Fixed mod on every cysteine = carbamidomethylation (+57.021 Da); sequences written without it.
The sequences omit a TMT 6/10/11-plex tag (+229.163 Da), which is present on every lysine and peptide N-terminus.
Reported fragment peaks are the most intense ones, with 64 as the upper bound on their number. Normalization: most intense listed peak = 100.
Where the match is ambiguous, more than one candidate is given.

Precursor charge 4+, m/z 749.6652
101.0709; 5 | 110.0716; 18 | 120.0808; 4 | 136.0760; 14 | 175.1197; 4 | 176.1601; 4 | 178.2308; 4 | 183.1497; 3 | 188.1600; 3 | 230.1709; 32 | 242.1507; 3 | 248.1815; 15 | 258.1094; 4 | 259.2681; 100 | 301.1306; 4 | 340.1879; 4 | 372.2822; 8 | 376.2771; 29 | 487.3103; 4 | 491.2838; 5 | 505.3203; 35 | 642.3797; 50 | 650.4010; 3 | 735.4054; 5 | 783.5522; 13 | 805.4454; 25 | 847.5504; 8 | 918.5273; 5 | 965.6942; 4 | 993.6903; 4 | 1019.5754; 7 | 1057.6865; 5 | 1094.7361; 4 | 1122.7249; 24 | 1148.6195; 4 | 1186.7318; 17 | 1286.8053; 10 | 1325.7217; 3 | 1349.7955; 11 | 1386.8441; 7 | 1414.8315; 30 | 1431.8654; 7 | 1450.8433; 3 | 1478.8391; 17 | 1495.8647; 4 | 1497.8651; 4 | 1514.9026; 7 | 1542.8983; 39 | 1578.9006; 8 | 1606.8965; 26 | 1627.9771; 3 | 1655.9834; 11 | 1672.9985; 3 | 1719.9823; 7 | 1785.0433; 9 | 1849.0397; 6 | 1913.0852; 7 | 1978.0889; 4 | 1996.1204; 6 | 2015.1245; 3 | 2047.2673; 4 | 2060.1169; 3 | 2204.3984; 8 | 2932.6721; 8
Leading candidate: M(ox)IKPIEYEQLQETLYHEK
Estimated confidence: 99%
Also possible: -
Modified residues: oxidation on M1 | Elemental formula: C128[13C]12H222N27[15N]3O39S | Precursor error: -0.9 ppm | Cleavages seen: 14 of 17 | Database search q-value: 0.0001 | From protein: Uncharacterized zinc protease YmfH (ymfH, O31766) | Residues: 1-18 | Organism: Bacillus subtilis | Measured neutral mass: 2994.632 Da | Order taken from the database: M1-K3, P4-I5
Peak annotations:
mz,ion
376.2771,y1
505.3203,y2
642.3797,y3
805.4454,y4
918.5273,y5
1019.5754,y6
1148.6195,y7
847.5504,b3
1057.6865,b5
1186.7318,b6
1349.7955,b7
1478.8391,b8
1606.8965,b9
1719.9823,b10
487.3103,y2-H2O
783.5522,b3-CH4SO
993.6903,b5-CH4SO
1414.8315,b8-CH4SO
1542.8983,b9-CH4SO
1655.9834,b10-CH4SO
1913.0852,b12-CH4SO
2060.1169,b13-H2O
1450.8433,a8
1578.9006,a9
340.1879,internal PIE
101.0709,imm Q
110.0716,imm H
136.0760,imm Y
230.1709,cleaved tag

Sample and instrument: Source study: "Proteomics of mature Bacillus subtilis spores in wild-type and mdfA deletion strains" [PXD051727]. The analysed material came from Bacillus subtilis PY79. The peptides come from proteins digested with trypsin. The peptides were measured on Orbitrap Fusion.